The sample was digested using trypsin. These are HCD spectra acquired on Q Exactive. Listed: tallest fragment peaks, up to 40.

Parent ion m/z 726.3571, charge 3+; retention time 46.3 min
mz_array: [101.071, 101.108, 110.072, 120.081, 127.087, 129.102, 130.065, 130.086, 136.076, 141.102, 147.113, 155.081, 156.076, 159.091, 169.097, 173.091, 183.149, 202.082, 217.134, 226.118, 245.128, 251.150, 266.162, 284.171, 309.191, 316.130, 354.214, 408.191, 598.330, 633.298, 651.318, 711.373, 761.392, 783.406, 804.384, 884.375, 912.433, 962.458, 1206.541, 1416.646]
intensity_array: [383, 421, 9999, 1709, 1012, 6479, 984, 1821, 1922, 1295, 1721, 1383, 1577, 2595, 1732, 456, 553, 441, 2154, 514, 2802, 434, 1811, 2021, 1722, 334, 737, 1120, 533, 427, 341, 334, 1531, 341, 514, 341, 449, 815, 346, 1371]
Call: KGPAPFYPLEDGTAGEQLHK plus a sodium ion in place of a proton (+21.982 Da), site not determined
ID confidence: possible
Observed mass: 2176.049 Da
Interpreted peaks: 110.072 (imm. H) | 129.102 (y1-H2O) | 245.128 (PF internal) | 217.134 (b5-H2O^2) | 284.171 (y2) | 136.076 (imm. Y) | 130.086 (y1-NH3) | 266.162 (y2-H2O) | 169.097 (b2-NH3) | 147.113 (y1) | 120.081 (imm. F) | 761.392 (b7) | 155.081 (GP internal) | 1416.646 (y13) | 408.191 (PFY internal) | 127.087 (GP-CO internal) | 962.458 (y9) | 354.214 (b4) | 598.330 (b6) | 226.118 (GPA internal) | 804.384 (y7) | 173.091 (TA internal) | 912.433 (y16^2) | 251.150 (LH internal) | 101.108 (a1) | 101.071 (imm. Q) | 1206.541 (y11) | 651.318 (y12-H2O^2)